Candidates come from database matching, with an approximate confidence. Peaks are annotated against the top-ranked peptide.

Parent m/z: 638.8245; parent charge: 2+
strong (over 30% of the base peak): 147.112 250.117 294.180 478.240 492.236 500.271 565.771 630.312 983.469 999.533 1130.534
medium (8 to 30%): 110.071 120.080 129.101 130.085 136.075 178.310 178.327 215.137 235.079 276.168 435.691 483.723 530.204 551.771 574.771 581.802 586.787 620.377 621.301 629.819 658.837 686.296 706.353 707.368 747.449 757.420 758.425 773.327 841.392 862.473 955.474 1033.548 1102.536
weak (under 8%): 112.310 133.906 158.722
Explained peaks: {"y1+": 147.112, "y2+": 294.180, "y6+": 747.449, "y7+": 862.473, "y8+": 999.533, "y8++": 500.271, "y9++": 581.802, "b4+": 530.204, "b5+": 686.296, "b6+": 773.327, "b7++": 435.691, "b8+": 983.469, "b8++": 492.236, "b9+": 1130.534, "b9++": 565.771, "y1-H2O+": 129.101, "y1-NH3+": 130.085, "y2-H2O+": 276.168, "b8-NH3++": 483.723, "a2+": 250.117, "a8+": 955.474, "a9+": 1102.536, "precursor-H2O++": 629.819, "precursor-NH3++": 630.312, "immonium H": 110.071, "immonium F": 120.080, "immonium Y": 136.075}
Assignment: NYHDRSPIFK
Chance of being right: 99%
Monoisotopic mass: 1275.6360 Da
Error: -1.2 ppm
Bond coverage: 9 of 9
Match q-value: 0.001
Neutral mass: 1275.634 Da
Order not shown by the fragments: none

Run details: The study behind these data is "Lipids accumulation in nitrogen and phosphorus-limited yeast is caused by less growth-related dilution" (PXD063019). Species in the dataset: Yarrowia lipolytica and Rhodotorula toruloides. Conditions of this sample: strain: IFO0880; material: cells; method: label-free data-dependent acquisition, Orbitrap Fusion Lumos. Digest: trypsin. Precursor fragmentation: HCD.